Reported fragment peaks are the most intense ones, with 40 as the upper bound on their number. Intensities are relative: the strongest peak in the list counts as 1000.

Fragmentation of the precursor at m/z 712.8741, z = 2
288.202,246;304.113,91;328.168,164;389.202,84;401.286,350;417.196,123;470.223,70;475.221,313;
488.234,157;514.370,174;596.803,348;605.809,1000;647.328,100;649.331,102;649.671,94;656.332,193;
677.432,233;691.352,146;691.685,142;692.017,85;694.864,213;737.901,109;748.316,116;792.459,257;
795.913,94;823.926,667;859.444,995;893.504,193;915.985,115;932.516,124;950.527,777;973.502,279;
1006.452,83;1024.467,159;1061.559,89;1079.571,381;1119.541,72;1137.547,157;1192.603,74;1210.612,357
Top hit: ITMEGTDYLILR
Confidence in the match: very high
Calculated mass: 1423.7381 Da; Error: -3.1 ppm; Intensity explained: 63%; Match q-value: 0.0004; Residues whose order the peaks leave open: L11-R12
Fragment matches: y2 at 288.202; b3-H2O at 328.168; y3 at 401.286; b4 at 475.221; y4 at 514.370; y10-H2O++ at 596.803; y10++ at 605.809; y11-H2O++ at 647.328; y11++ at 656.332; y5 at 677.432; b7 at 748.316; y6 at 792.459; y7 at 893.504; y8-H2O at 932.516; y8 at 950.527; b9-H2O at 1006.452; b9 at 1024.467; y9-H2O at 1061.559; y9 at 1079.571; b10-H2O at 1119.541; b10 at 1137.547; y10-H2O at 1192.603; y10 at 1210.612

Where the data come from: The peptides result from digestion with trypsin. Peptides were fragmented with CID and the spectra were recorded on LTQ Orbitrap Velos.